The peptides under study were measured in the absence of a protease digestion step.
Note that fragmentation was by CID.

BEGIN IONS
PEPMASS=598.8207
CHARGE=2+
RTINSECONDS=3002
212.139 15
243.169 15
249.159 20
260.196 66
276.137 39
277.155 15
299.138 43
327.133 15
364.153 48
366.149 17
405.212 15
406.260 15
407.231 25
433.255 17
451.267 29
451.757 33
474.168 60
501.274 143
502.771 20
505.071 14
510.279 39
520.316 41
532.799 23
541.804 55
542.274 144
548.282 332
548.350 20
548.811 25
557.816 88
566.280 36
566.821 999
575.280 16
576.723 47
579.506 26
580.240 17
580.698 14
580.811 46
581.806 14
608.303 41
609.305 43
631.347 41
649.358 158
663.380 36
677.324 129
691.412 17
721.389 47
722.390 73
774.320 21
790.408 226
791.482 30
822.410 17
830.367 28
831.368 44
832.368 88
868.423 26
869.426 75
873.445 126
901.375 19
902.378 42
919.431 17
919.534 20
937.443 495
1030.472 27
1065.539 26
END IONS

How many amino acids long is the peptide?
It has 9 residues.

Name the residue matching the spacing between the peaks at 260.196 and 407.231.
The observed gap, 147.035, agrees with the residue mass of methionine (M) with oxidation, 147.035.

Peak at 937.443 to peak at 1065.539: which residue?
Measured gap 128.096 versus residue mass 128.095: a match to lysine (K).

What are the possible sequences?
{"RYLDELM[Oxidation]KL": 0.99}

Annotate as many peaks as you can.
precursor-CH4SO(2+)	566.821
b7	937.443
b4	548.282
b6	790.408
y5	649.358
b5	677.324
b7-CH4SO	873.445
y2	260.196
y5-H2O	631.347
y4	520.316
b8	1065.539
y3	407.231
b3	433.255
b7-H2O	919.431
y2-NH3	243.169
Likely co-fragmented peptide: YYM[Oxidation]IGEQKF/2 at m/z 597.78, with b2 327.133, b3 474.168, y5 608.303, y6 721.389, y7 868.423, b7 901.375